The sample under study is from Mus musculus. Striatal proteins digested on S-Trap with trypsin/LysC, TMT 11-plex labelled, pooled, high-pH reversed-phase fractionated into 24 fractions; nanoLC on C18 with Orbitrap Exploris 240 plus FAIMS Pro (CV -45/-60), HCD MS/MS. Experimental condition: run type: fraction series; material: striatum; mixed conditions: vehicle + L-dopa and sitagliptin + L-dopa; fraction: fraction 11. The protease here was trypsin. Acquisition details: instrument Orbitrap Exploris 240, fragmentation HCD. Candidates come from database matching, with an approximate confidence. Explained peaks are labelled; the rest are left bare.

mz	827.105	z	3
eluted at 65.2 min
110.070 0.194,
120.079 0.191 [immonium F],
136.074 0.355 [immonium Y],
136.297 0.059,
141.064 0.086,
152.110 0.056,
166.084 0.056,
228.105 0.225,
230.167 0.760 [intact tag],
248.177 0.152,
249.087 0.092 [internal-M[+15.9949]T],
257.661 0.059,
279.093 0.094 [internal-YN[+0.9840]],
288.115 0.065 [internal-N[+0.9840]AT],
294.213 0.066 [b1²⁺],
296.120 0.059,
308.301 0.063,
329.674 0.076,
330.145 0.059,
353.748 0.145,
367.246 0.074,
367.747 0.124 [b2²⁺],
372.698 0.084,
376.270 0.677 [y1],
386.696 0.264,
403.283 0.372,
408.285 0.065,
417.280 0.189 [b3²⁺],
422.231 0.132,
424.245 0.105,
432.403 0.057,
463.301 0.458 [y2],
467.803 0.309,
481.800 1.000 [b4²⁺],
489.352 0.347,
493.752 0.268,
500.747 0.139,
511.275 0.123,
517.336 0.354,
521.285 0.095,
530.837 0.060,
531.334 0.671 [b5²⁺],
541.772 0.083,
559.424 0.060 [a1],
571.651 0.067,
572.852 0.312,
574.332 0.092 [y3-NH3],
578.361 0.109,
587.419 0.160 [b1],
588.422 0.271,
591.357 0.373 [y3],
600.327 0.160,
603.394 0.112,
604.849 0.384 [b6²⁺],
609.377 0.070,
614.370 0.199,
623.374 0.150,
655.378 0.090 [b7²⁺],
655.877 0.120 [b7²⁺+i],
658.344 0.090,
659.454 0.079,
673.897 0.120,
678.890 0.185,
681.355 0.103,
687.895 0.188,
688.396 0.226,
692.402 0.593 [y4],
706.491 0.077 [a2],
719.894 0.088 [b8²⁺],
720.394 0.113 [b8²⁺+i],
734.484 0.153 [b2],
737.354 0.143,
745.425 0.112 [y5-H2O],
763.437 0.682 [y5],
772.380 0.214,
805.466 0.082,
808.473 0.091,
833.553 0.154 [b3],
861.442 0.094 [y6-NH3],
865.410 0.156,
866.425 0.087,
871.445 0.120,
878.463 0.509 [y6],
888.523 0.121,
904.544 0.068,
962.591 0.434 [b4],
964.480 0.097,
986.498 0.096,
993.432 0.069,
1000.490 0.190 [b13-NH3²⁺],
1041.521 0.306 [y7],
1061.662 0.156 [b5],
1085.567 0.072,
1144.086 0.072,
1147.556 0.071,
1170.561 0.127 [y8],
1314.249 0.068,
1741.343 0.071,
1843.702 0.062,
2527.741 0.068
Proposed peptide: [+229.1629]-K[+229.1629]FVEVM[+15.9949]TEYN[+0.9840]ATQSK[+229.1629] [firm, 99%]
Modifications: a TMT 6/10/11-plex tag on the N-terminus, a TMT 6/10/11-plex tag on K1, oxidation on M6, deamidation on N10 and a TMT 6/10/11-plex tag on K15; Theoretical neutral mass: 2478.3285 Da; Share of listed intensity explained: 54%; Backbone bonds with an ion: 14 of 14; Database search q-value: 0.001; Source protein: Syntaxin-1B (Stx1b, P61264); Position in protein: 125-139; Taxon: Mus musculus; Measured neutral mass: 2478.293 Da; Residues the ladder does not order: none